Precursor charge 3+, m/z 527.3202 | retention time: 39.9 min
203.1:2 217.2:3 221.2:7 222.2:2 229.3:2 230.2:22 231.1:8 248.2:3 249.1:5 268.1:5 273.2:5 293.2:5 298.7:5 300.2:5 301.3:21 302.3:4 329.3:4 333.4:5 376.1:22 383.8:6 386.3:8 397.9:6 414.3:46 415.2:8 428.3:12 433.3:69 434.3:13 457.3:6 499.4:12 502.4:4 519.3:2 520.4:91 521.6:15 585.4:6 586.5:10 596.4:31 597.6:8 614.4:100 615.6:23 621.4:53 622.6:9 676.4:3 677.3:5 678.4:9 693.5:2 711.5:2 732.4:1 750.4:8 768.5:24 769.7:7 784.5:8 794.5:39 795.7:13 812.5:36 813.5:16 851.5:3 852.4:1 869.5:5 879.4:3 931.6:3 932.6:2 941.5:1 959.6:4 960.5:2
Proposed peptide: [+229.1629]-ALLSPTFTSGK[+229.1629]
Confidence: very high
Other contenders: none in contention
Error: +0.1 ppm
Share of listed intensity explained: 75%
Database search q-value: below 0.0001
Neutral mass: 1578.939 Da
Residues the ladder does not order: L3-S4, G10-K11
Explained peaks: 217.2 -> y2(2+), 273.2 -> a1, 301.3 -> b1, 386.3 -> a2, 397.9 -> b6-18(2+), 414.3 -> b2, 415.2 -> b2 iso1, 433.3 -> y2, 434.3 -> y2 iso1, 499.4 -> a3, 502.4 -> y3-18, 520.4 -> y3, 586.5 -> a4, 596.4 -> b4-18, 597.6 -> b4-18 iso1, 614.4 -> b4, 621.4 -> y4, 622.6 -> y4 iso1, 711.5 -> b5, 750.4 -> y5-18, 768.5 -> y5, 794.5 -> b6-18, 795.7 -> b6-18 iso1, 812.5 -> b6, 813.5 -> b6 iso1, 851.5 -> y6-18, 852.4 -> y6-18 iso1, 869.5 -> y6, 959.6 -> b7, 960.5 -> b7 iso1

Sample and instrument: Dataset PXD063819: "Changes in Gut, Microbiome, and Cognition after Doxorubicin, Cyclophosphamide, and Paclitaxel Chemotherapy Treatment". The sample is from Mus musculus. Mice were treated with chemotherapy (doxorubicin, cyclophosphamide and paclitaxel) to relate intestinal inflammation, gut microbiome changes and cognitive changes. Proteins were quantified in one TMT multiplex combining treated and control samples, split into basic-pH super-fractions. Enzymatic digestion was performed using trypsin. Instrument used: Orbitrap Eclipse. Low-resolution MS/MS; allow 0.5 m/z on fragment masses.